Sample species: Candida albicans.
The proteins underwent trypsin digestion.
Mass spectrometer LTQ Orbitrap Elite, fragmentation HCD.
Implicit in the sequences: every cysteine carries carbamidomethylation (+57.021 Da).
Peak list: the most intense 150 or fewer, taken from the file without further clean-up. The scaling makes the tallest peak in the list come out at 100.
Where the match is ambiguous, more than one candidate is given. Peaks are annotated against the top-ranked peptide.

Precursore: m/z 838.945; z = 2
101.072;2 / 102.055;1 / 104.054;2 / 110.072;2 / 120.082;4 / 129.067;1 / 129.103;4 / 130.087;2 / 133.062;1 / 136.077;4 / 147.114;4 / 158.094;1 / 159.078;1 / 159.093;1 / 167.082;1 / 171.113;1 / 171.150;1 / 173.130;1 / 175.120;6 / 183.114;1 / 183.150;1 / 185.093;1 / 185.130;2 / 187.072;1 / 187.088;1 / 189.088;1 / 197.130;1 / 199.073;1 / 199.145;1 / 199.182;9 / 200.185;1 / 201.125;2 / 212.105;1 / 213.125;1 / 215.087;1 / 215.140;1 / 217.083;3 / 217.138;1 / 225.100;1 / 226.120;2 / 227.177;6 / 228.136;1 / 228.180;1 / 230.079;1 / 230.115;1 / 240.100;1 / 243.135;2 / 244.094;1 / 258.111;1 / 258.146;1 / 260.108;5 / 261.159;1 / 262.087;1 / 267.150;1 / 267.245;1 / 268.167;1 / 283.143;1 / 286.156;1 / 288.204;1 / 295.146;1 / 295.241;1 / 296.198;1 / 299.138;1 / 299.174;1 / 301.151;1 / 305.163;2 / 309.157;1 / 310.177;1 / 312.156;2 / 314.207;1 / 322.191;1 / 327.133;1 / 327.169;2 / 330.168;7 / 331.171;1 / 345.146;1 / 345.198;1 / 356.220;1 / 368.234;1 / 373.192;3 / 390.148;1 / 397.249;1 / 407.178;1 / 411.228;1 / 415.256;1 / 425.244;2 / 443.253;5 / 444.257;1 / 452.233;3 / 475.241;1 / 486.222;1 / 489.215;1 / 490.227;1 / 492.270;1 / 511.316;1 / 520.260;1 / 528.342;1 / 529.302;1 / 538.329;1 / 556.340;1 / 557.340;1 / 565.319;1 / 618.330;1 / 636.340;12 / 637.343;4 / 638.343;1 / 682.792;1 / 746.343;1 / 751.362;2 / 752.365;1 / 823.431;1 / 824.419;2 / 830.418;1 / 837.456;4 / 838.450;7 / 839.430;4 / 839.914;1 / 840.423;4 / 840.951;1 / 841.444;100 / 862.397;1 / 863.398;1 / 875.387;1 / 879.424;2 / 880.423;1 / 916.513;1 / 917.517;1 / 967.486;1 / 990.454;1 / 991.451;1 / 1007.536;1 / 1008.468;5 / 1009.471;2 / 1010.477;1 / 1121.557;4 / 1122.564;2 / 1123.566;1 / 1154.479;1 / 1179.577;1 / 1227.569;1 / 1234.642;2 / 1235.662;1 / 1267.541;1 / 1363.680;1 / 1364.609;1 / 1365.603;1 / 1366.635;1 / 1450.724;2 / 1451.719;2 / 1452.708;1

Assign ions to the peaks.
y1+ +K = 147.114; y2+ +Y = 310.177; y3+ +T = 411.228; y5+ +PQ = 636.340; y6+ +D = 751.362; y7+ +Q = 879.424; y8+ +E = 1008.468; y9+ +I = 1121.557; y10+ +L = 1234.642; y11+ +E = 1363.680; y12+ +S = 1450.724; b2+ +IL = 227.177; b3+ +S = 314.207; b4+ +E = 443.253; b5+ +L = 556.340; y1-H2O+ = 129.103; y1-NH3+ = 130.087; y5-H2O+ = 618.330; y7-NH3+ = 862.397; y8-H2O+ = 990.454; y8-NH3+ = 991.451; b3-H2O+ = 296.198; b4-H2O+ = 425.244; b5-H2O+ = 538.329; a2+ = 199.182; a4+ = 415.256; a5+ = 528.342; internal PQT-H2O = 309.157; internal LSE-H2O = 312.156; internal PQT = 327.169; internal LSE = 330.168; internal ELI = 356.220; internal IEQD = 486.222; immonium Q = 101.072; immonium E = 102.055; immonium Y = 136.077; a2+ iso1 = 200.185; b2+ iso1 = 228.180; internal LSE iso1 = 331.171; b4+ iso1 = 444.257; b5+ iso1 = 557.340; y5+ iso1 = 637.343; y5+ iso2 = 638.343; y6+ iso1 = 752.365; y7-NH3+ iso1 = 863.398; y7+ iso1 = 880.423; y8+ iso1 = 1009.471; y8+ iso2 = 1010.477; y9+ iso1 = 1122.564; y9+ iso2 = 1123.566; y12+ iso1 = 1451.719

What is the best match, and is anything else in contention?
ILSELIEQDPQTYK
ID confidence: 99%
Next best: none in contention

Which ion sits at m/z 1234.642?
m/z 1234.642 corresponds to y10+, i.e. the last 10 residues (LIEQDPQTYK), charge 1+.